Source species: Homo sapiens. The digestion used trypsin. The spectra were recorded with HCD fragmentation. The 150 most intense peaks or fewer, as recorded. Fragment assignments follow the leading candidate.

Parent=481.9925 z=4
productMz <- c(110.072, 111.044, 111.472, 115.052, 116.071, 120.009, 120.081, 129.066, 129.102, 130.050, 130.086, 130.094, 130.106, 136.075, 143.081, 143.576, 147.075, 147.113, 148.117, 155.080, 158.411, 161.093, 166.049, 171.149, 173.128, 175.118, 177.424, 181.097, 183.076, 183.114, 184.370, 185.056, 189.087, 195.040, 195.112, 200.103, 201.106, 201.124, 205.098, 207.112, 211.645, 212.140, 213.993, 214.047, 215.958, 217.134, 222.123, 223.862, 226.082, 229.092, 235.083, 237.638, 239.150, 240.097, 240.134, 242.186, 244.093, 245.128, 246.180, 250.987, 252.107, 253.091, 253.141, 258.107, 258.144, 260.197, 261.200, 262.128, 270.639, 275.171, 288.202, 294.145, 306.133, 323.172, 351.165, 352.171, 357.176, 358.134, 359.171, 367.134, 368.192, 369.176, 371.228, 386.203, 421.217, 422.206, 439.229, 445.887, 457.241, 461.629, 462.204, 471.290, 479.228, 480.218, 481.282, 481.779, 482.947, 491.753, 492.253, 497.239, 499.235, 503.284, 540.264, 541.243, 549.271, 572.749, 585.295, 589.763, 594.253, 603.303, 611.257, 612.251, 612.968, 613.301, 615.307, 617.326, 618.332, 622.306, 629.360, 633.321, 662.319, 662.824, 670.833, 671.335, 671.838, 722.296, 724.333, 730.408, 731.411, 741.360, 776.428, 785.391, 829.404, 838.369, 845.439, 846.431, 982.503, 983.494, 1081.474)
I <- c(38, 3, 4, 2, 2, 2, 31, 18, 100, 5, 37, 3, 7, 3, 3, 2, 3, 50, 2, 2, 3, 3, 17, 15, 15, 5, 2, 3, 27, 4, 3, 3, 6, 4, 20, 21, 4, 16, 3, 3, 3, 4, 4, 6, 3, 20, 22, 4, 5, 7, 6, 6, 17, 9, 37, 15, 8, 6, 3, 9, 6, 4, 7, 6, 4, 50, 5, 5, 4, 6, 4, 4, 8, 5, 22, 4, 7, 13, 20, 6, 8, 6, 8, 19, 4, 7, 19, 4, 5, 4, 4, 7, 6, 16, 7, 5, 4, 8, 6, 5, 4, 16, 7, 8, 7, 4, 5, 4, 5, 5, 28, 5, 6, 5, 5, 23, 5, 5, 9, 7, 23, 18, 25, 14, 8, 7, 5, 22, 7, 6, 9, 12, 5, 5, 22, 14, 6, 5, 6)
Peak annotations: 129.102 [y_1-H2O], 147.113 [y_1], 260.197 [y_2], 110.072 [immonium H], 130.086 [y_1-NH3], 120.081 [immonium F], 611.257 [internal-PFNHD], 183.076 [b_2-NH3], 670.833 [y_11^2], 662.319 [y_11-NH3^2], 617.326 [y_5], 730.408 [y_6], 845.439 [y_7], 200.103 [b_2], 359.171 [internal-PFN], 439.229 [b_4-H2O], 386.203 [internal-QKE], 662.824 [y_11-NH3^2 M+1], 503.284 [y_4], 480.218 [internal-NHDI], 242.186 [y_2-H2O], 671.335 [y_11^2 M+1], 358.134 [internal-NNE], 371.228 [y_3-H2O], 491.753 [y_8^2], 368.192 [internal-QKE-H2O], 671.838 [y_11^2 M+2], 540.264 [y_9-NH3^2], 731.411 [y_6 M+1], 357.176 [internal-NEL], 492.253 [y_8^2 M+1], 367.134 [internal-NHD], 982.503 [y_8], 622.306 [y_10^2], 457.241 [b_4], 261.200 [y_2 M+1], 618.332 [y_5 M+1], 585.295 [b_5], 589.763 [b_10-NH3^2], 201.106 [b_2 M+1], 148.117 [y_1 M+1]
Plausible peptides:
  AQKEQPFNHDINNELK: confident
Modified residues: none
Molecular formula: C83H129N25O28
From protein: Inactive peptidyl-prolyl cis-trans isomerase FKBP6 (FKBP6, O75344)
Precursor neutral mass: 1923.941 Da